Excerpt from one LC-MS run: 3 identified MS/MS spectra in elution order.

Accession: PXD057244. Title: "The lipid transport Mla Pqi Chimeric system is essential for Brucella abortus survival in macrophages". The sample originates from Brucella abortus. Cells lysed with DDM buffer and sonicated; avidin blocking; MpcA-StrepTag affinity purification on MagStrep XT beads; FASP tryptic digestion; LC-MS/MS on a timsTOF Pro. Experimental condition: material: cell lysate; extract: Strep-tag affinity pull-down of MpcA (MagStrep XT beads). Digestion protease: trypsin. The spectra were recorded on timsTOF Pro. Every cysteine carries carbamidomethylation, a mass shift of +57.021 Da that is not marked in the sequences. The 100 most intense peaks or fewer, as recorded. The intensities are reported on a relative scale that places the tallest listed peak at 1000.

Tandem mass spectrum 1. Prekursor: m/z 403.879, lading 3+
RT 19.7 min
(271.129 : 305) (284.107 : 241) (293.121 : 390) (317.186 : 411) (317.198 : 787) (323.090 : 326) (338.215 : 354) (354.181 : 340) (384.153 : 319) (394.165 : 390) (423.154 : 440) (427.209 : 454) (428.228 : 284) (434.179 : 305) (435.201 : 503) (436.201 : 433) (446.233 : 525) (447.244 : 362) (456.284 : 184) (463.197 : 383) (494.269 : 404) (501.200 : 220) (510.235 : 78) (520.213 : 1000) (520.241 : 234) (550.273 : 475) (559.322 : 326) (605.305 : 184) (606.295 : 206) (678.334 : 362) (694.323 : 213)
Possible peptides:
1. EVDHGLIEAAR (probable)
Peak annotations: y3 (317.198), y4 (446.233), y5 (559.322), y4-H2O (428.228), b4-H2O (463.197), b5-H2O (520.213)

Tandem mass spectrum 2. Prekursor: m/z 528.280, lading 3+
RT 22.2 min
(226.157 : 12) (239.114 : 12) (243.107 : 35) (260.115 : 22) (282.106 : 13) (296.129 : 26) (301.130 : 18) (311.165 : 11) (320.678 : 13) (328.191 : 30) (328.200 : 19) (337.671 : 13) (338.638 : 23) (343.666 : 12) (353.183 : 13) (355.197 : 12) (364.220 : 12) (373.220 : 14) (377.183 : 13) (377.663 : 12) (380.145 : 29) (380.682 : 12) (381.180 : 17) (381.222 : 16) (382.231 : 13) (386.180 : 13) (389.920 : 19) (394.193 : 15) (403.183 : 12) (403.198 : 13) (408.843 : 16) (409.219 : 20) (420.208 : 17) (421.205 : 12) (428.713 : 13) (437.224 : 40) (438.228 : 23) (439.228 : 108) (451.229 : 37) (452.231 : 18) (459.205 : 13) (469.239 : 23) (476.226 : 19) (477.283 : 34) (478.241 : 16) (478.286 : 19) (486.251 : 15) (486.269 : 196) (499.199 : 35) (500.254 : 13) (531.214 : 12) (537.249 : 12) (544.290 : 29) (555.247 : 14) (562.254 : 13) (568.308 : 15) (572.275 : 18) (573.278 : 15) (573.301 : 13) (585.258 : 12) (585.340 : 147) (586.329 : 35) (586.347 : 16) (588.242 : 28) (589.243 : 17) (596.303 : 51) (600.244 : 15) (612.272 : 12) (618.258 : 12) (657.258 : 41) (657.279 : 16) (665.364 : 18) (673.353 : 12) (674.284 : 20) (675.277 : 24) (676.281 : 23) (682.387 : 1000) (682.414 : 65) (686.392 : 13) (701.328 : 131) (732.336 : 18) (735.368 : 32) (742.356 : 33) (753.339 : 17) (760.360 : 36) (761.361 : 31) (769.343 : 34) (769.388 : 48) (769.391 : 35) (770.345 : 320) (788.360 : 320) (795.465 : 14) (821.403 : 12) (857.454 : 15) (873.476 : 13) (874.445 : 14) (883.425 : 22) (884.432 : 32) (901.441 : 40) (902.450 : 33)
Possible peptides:
1. LGTHYESIPVNQPK (confident)
Peak annotations: y4 (486.269), y5 (585.340), y6 (682.387), y7 (795.465), y13^2 (735.368), b4 (409.219), b5 (572.275), b6 (701.328), b7 (788.360), b8 (901.441), b8^2 (451.229), y2-H2O (226.157), y3-NH3 (355.197), y4-NH3 (469.239), y5-NH3 (568.308), y6-NH3 (665.364), b7-H2O (770.345), b8-H2O (883.425), a4 (381.222), a5 (544.290), a7 (760.360), internal TH (239.114), internal HY (301.130), internal YES (380.145), internal PVNQ (439.228), y5 isotope (586.347), a7 isotope (761.361), b8 isotope (902.450)

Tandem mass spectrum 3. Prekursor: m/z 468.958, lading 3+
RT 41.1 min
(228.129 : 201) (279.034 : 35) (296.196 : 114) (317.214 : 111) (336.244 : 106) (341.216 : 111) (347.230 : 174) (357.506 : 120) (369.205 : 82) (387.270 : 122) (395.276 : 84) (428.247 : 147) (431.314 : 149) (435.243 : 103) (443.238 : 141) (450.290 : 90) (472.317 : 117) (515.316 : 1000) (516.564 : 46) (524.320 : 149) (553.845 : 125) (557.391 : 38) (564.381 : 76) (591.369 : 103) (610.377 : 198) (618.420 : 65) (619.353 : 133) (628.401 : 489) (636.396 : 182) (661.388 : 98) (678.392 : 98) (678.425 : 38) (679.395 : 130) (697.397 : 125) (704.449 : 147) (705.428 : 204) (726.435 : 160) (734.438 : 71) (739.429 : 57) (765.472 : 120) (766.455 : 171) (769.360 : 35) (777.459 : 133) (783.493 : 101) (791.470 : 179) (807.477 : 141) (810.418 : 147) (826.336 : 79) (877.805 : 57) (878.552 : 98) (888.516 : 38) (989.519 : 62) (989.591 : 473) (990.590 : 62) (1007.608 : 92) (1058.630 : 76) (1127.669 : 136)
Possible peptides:
1. VSLVQIHLPALSK (probable)
Peak annotations: y3 (347.230), y5 (515.316), y6 (628.401), y8 (878.552), b7 (777.459), b10 (1058.630), internal LVQ (341.216), internal SLVQ (428.247)